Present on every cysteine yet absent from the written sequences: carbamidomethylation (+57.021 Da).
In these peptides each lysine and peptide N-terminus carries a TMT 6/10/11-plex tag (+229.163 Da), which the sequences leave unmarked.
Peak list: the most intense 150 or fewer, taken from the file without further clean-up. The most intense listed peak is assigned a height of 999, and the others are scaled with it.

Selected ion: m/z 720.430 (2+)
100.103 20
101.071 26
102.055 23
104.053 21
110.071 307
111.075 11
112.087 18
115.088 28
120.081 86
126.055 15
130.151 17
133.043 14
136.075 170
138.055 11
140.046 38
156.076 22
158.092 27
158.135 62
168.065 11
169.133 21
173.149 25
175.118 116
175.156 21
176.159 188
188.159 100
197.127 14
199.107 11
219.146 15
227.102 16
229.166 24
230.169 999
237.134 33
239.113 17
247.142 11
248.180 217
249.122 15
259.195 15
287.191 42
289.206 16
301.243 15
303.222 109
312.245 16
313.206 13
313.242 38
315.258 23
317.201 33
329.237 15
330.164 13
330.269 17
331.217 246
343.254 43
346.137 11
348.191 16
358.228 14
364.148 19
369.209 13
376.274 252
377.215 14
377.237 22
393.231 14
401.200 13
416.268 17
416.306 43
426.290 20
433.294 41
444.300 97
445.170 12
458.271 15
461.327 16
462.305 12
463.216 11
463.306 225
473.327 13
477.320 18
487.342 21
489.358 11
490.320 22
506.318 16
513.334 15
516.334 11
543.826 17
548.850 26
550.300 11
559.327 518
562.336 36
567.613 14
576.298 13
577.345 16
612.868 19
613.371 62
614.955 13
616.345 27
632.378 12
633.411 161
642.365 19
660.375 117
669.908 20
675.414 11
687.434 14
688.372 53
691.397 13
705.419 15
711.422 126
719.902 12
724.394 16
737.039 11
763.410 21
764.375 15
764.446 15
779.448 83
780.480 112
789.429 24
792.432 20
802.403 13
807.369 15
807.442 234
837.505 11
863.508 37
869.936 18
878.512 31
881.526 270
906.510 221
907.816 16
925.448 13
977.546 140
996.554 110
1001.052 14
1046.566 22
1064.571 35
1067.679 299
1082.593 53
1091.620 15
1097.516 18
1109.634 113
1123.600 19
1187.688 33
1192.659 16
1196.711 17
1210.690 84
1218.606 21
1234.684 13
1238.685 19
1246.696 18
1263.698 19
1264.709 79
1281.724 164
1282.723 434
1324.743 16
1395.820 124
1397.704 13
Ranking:
* TLDTFVASK - 0.99
Modified residues: only the fixed ones
Chemical formula: C60[13C]8H112N12[15N]2O19
Monoisotopic mass: 1438.8437 Da
Cleavages seen: 8 of 8
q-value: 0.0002
Stretches of unproven order: none
Explained peaks: 120.081 (immonium F); 219.146 (internal-FV-CO); 230.169 (whole tag); 247.142 (internal-FV); 249.122 (internal-TF); 303.222 (a1); 330.164 (internal-LDT); 331.217 (b1); 346.137 (internal-DTF-H2O); 348.191 (internal-TFV); 364.148 (internal-DTF); 376.274 (y1); 416.306 (a2); 426.290 (b2-H2O); 444.300 (b2); 463.216 (internal-DTFV); 463.306 (y2); 516.334 (y3-H2O); 559.327 (b3); 632.378 (a4); 633.411 (y4); 642.365 (b4-H2O); 660.375 (b4); 711.422 (precursor-H2O++); 779.448 (a5); 780.480 (y5); 789.429 (b5-H2O); 807.442 (b5); 863.508 (y6-H2O); 878.512 (a6); 881.526 (y6); 906.510 (b6); 977.546 (b7); 996.554 (y7); 1046.566 (b8-H2O); 1064.571 (b8); 1091.620 (y8-H2O); 1109.634 (y8)

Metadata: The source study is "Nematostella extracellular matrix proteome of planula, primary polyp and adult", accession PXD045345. In terms of species, the sample is from Nematostella vectensis. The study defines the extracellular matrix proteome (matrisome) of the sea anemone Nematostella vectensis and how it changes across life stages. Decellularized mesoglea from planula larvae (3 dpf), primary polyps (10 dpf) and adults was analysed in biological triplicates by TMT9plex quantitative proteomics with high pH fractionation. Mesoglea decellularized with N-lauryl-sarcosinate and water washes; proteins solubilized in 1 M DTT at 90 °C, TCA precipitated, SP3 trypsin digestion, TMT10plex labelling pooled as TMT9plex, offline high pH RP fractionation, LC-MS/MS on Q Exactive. The sample: material: decellularized mesoglea (extracellular matrix). Peptides were produced with trypsin as the protease. Instrument of acquisition: Q Exactive.